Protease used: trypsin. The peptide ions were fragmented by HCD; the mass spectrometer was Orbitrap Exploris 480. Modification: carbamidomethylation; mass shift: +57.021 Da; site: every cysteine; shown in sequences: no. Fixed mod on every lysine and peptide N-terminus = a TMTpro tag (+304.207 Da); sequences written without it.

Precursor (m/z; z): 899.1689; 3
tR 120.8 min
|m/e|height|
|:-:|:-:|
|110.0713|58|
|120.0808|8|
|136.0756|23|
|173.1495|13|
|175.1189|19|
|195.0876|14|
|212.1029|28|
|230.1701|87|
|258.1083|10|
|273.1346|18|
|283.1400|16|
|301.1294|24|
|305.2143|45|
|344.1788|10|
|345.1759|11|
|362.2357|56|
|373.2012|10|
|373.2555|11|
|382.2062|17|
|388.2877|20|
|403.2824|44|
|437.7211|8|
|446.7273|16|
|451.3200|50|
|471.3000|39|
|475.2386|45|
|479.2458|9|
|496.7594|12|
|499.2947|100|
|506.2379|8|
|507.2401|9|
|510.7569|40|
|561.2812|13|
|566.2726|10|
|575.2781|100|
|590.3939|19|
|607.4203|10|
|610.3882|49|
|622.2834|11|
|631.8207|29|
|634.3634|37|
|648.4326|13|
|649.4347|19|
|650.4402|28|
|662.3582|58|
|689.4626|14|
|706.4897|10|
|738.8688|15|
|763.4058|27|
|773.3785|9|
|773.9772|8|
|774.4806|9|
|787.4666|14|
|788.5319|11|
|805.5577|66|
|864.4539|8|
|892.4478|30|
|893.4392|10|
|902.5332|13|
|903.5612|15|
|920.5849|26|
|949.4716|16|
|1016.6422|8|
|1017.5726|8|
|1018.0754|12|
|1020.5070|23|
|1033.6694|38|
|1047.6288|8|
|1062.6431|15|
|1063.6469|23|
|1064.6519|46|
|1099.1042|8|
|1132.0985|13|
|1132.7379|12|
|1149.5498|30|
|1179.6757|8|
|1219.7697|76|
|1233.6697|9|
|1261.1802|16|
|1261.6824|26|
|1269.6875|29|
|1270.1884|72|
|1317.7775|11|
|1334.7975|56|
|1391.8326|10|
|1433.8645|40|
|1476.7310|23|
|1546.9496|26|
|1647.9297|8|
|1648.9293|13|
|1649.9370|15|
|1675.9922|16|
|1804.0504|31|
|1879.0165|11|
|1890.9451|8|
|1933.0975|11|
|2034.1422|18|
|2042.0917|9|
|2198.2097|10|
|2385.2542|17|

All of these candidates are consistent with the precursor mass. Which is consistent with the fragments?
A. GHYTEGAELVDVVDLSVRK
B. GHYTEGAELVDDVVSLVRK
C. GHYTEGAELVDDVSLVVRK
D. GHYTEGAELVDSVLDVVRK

Answer D: GHYTEGAELVDSVLDVVRK. The b and y ion matches total 32 for A, 32 for B, 35 for C and 38 for D.

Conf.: firm, 99%
Assigned peaks: 451.3200 [y1], 607.4203 [y2], 706.4897 [y3], 805.5577 [y4], 403.2824 [y4²⁺], 920.5849 [y5], 1033.6694 [y6], 1132.7379 [y7], 1219.7697 [y8], 610.3882 [y8²⁺], 1334.7975 [y9], 1433.8645 [y10], 1546.9496 [y11], 773.9772 [y11²⁺], 1675.9922 [y12], 1804.0504 [y14], 902.5332 [y14²⁺], 1933.0975 [y15], 2034.1422 [y16], 1017.5726 [y16²⁺], 1099.1042 [y17²⁺], 362.2357 [b1], 499.2947 [b2], 662.3582 [b3], 763.4058 [b4], 382.2062 [b4²⁺], 892.4478 [b5], 446.7273 [b5²⁺], 949.4716 [b6], 475.2386 [b6²⁺], 1020.5070 [b7], 510.7569 [b7²⁺], 1149.5498 [b8], 575.2781 [b8²⁺], 631.8207 [b9²⁺], 1476.7310 [b11], 738.8688 [b11²⁺], 1890.9451 [b15], 590.3939 [y2-NH3], 689.4626 [y3-NH3], 788.5319 [y4-NH3], 903.5612 [y5-NH3], 1016.6422 [y6-NH3], 1317.7775 [y9-NH3], 373.2012 [b4-H2O²⁺], 437.7211 [b5-H2O²⁺], 566.2726 [b8-H2O²⁺], 773.3785 [b12-H2O²⁺], 471.3000 [a2], 634.3634 [a3], 864.4539 [a5], 258.1083 [internal EGA], 273.1346 [internal HY-CO], 301.1294 [internal HY], 110.0713 [immonium H], 136.0756 [immonium Y], 305.2143 [intact tag], 774.4806 [y11²⁺+i], 1018.0754 [y16²⁺+i]